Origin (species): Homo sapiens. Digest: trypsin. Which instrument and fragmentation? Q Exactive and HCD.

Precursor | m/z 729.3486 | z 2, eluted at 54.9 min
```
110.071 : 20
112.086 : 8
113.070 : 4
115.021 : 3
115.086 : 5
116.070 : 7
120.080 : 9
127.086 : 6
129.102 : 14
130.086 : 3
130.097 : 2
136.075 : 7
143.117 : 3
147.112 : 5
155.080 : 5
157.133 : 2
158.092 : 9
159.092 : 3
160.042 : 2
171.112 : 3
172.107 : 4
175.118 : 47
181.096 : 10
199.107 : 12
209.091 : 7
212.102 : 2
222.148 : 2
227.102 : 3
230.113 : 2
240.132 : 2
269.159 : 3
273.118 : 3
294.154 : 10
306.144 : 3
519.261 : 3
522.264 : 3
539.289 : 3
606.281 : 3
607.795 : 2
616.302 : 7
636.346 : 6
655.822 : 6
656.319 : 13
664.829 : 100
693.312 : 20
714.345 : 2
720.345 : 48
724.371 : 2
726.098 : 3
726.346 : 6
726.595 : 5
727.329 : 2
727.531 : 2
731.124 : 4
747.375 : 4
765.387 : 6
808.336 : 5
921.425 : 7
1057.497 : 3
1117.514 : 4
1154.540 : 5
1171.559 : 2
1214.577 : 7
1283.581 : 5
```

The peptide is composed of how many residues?
It contains 13 residues.

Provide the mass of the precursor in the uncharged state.
With 1.00728 as the proton mass, (m/z − 1.00728) × 2 = 1456.683 Da.

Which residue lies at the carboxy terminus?
The residue is arginine (R).

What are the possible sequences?
* EPPGRLDSSTQDR [firm, 99%]

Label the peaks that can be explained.
y1+ (175.12), y5+ (606.28), y6+ (693.31), y7+ (808.34), y8+ (921.43), y11++ (616.30), y12++ (664.83), b2+ (227.10), b7+ (765.39), b12+ (1283.58), y1-NH3+ (158.09), y2-NH3+ (273.12), y10-NH3+ (1117.51), y11-NH3+ (1214.58), y11-NH3++ (607.80), y12-H2O++ (655.82), y12-NH3++ (656.32), b2-H2O+ (209.09), b3-H2O+ (306.14), b7-H2O+ (747.38), a2+ (199.11), precursor-H2O++ (720.35), PG-CO internal (127.09), PG internal (155.08), TQ-H2O internal (212.10), TQ internal (230.11), PGRLD internal (539.29), PPGRLD internal (636.35), immonium R-NH3 (112.09)

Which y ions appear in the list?
y1, y5, y6, y7, y8, y11 and y12.

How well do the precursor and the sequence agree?
m/z (calc) = 729.3526; error = -5.5 ppm.

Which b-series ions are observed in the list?
b2, b7 and b12.

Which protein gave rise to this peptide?
Bromodomain-containing protein 7 (BRD7, Q9NPI1), residues 505 to 517.